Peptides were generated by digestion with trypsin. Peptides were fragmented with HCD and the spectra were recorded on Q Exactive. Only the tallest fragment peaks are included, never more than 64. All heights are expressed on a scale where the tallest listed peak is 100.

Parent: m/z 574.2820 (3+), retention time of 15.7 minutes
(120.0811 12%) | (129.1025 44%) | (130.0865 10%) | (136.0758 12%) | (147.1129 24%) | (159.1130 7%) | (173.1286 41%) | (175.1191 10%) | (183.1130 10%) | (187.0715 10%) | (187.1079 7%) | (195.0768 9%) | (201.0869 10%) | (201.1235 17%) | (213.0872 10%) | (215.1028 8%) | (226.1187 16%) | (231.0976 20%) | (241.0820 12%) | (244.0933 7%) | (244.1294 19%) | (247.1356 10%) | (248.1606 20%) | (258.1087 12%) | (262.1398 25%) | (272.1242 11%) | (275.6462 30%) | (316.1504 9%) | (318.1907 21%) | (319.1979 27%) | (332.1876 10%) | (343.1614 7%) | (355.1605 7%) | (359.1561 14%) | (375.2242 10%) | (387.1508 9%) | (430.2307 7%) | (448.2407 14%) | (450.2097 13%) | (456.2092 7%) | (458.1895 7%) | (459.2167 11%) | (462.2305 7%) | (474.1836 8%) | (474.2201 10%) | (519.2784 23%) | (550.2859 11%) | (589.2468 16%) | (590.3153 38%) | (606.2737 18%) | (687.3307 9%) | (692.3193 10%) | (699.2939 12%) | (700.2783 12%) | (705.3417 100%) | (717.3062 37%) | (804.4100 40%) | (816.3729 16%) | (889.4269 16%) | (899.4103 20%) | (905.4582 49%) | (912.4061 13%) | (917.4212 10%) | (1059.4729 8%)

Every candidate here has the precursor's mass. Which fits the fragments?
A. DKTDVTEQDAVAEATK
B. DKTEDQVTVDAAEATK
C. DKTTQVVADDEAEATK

Selected: B, DKTEDQVTVDAAEATK.

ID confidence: secure, 99%
Matched peaks: y1-H2O (129.1025) | y1-NH3 (130.0865) | y1 (147.1129) | int VT-CO (173.1286) | int VT-H2O (183.1130) | int DA (187.0715) | int VD-CO (187.1079) | int AE (201.0869) | int VT (201.1235) | int TE-H2O (213.0872) | int VD (215.1028) | b2-H2O (226.1187) | int TE (231.0976) | int DQ (244.0933) | b2 (244.1294) | y2 (248.1606) | int DAA (258.1087) | int AAE (272.1242) | int TVD (316.1504) | y3 (319.1979) | int DQV (343.1614) | b6²⁺ (359.1561) | int DAAE (387.1508) | y4-H2O (430.2307) | y4 (448.2407) | b8-H2O²⁺ (450.2097) | b4-H2O (456.2092) | b8²⁺ (459.2167) | int TEDQ (474.1836) | b4 (474.2201) | y5 (519.2784) | b5 (589.2468) | y6 (590.3153) | y7-H2O (687.3307) | b6-H2O (699.2939) | b6-NH3 (700.2783) | y7 (705.3417) | b6 (717.3062) | y8 (804.4100) | b7 (816.3729) | a8 (889.4269) | b8-H2O (899.4103) | y9 (905.4582) | b8 (917.4212)